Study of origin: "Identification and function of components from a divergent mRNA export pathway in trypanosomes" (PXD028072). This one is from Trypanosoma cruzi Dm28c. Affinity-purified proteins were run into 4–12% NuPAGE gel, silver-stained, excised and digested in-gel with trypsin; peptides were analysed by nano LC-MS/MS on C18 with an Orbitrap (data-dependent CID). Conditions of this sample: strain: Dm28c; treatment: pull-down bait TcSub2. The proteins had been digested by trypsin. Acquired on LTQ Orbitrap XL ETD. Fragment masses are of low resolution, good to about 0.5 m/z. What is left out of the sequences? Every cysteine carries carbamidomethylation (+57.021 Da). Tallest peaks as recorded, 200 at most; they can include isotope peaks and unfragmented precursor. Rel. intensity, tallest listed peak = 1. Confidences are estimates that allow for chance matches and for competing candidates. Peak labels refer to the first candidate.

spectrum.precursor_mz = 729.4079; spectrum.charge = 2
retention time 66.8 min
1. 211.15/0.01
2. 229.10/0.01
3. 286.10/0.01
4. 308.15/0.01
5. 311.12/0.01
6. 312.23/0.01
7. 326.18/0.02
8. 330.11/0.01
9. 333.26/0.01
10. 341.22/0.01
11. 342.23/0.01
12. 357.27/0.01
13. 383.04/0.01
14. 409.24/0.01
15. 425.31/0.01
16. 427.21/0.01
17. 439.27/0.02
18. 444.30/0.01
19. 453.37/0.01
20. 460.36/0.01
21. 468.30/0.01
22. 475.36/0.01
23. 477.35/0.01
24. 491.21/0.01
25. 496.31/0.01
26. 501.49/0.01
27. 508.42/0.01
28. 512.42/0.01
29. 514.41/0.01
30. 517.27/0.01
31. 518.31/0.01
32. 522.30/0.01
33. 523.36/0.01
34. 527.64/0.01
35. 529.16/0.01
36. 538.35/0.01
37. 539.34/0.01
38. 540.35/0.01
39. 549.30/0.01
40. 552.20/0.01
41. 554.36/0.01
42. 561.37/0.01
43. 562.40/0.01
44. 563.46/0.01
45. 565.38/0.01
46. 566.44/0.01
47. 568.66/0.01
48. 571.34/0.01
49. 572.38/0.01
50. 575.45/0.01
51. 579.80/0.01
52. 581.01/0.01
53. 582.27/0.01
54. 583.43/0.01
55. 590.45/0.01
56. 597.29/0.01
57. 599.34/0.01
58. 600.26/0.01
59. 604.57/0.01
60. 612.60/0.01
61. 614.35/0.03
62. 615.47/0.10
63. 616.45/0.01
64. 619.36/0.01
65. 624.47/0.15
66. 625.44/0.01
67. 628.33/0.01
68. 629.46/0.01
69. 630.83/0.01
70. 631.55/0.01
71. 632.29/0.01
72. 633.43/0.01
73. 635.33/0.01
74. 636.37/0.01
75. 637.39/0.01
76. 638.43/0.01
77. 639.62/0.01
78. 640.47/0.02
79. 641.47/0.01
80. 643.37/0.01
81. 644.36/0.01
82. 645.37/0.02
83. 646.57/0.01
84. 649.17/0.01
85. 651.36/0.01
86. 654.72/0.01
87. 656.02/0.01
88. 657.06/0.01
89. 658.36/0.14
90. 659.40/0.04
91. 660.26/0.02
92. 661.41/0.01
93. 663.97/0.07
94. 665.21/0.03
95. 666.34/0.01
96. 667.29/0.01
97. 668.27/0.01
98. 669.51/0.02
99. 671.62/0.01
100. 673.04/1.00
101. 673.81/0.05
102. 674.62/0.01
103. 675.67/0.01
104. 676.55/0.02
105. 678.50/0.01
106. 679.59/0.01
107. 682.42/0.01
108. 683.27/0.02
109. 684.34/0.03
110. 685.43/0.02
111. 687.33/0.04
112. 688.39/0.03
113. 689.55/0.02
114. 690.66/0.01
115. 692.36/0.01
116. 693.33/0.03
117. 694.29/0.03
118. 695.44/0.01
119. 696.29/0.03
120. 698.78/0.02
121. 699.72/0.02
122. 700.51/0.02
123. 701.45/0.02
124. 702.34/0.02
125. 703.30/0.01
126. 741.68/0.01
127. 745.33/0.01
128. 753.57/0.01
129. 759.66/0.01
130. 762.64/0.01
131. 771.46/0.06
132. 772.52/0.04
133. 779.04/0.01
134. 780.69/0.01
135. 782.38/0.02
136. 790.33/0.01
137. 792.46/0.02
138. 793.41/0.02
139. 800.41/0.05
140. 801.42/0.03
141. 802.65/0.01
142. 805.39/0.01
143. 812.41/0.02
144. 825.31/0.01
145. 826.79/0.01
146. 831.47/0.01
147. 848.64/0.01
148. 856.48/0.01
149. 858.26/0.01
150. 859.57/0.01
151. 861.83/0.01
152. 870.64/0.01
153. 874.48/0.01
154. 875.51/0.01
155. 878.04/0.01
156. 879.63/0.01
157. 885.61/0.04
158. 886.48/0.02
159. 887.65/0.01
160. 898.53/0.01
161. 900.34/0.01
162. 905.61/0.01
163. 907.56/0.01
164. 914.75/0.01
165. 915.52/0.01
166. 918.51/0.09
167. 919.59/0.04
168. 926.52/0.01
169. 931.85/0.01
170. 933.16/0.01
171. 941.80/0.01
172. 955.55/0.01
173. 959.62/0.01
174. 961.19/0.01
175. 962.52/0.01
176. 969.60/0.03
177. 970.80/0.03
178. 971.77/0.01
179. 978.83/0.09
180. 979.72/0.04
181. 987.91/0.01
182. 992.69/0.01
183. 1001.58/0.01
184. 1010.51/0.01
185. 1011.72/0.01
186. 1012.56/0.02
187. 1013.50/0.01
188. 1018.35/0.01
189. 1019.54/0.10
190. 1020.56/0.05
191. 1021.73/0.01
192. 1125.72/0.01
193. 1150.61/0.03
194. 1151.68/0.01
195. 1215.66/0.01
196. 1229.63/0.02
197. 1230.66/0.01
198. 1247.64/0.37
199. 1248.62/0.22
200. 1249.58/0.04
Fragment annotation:
| m/z | ion |
|---|---|
| 658.36 | y6 |
| 771.46 | y7 +L |
| 918.51 | y8 +F |
| 1019.54 | y9 +T |
| 1150.61 | y10 +M |
| 1247.64 | y11 +P |
| 624.47 | y11^2 |
| 673.04 | y12^2 +P |
| 687.33 | b6 |
| 800.41 | b7 +L |
| 1229.63 | y11-18 |
| 615.47 | y11-18^2 |
| 663.97 | y12-18^2 |
| 801.42 | b7 isotope |
| 919.59 | y8 isotope |
| 1020.56 | y9 isotope |
| 1151.68 | y10 isotope |
| 1230.66 | y11-18 isotope |
| 1248.62 | y11 isotope |
Assignment: LPPMTFLPLDSVK
Match probability: 99%
PTMs: none; Elemental formula: C69H112N14O18S; Monoisotopic mass: 1456.8000 Da; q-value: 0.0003; Source protein: Structural maintenance of chromosomes protein (TCDM_00137, V5BY13); Position in protein: 582-594